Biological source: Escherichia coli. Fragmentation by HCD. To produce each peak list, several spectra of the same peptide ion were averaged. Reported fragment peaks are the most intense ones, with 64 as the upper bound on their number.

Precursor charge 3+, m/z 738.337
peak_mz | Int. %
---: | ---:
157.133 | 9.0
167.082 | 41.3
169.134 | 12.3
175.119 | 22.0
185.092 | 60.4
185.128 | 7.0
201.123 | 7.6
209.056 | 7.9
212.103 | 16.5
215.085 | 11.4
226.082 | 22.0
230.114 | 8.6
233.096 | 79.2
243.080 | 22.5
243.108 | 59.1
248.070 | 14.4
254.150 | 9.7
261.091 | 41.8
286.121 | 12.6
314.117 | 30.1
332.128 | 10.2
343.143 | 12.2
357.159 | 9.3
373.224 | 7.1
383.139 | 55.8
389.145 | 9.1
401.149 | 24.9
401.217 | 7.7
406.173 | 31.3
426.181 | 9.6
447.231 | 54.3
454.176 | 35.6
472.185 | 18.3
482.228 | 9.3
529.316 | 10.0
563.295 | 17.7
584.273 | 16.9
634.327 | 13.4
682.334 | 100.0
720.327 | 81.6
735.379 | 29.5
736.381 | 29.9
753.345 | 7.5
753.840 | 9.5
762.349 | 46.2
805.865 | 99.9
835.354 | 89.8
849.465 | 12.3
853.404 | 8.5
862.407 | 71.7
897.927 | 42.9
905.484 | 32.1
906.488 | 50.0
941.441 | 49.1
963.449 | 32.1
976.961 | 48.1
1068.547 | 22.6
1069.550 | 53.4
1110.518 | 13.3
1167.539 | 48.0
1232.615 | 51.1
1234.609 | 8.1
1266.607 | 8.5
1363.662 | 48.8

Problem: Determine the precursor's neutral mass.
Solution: Mass (neutral) 2211.989 Da, computed as (m/z − 1.00728) × 3.

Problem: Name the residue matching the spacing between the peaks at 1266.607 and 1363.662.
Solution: Gap: 97.055 | Match: proline (P) | Residue mass: 97.053

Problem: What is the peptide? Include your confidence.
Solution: EMASALSC[Carbamidomethyl]PVGFKN[Deamidated]GTDGNTR [99%]

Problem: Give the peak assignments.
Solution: 157.133: int(AL-CO), 175.119: y1, 185.128: int(AL), 201.123: int(LS), 212.103: int(ASA-H2O), 230.114: int(ASA), 233.096: a2, 243.080: b2-H2O, 248.070: int(SC[Carbamidomethyl]), 254.150: int(PVG), 261.091: b2, 314.117: b3-H2O, 332.128: b3, 357.159: int(C[Carbamidomethyl]PV), 401.149: b4-H2O, 401.217: int(PVGF), 447.231: y4, 472.185: b5-H2O, 482.228: y9++, 529.316: int(PVGFK), 584.273: y11++, 682.334: y13++, 720.327: y7, 753.345: y14-H2O++, 753.840: y14-NH3++, 762.349: y14++, 805.865: y15++, 835.354: y8, 853.404: y16-H2O++, 862.407: y16++, 897.927: y17++, 941.441: y18++, 963.449: y9, 976.961: y19++, 1110.518: y10, 1167.539: y11, 1266.607: y12, 1363.662: y13

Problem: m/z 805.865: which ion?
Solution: Peak at m/z 805.865, assigned y15++: the last 15 residues (SCPVGFKNGTDGNTR), charge 2+.

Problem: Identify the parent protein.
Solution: Phospho-2-dehydro-3-deoxyheptonate aldolase, Trp-sensitive (aroH, P00887), residues 173 to 193.

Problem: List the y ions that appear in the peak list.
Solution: y1, y4, y7, y8, y9, y10, y11, y12, y13, y14, y15, y16, y17, y18 and y19.

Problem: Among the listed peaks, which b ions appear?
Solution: b2 and b3.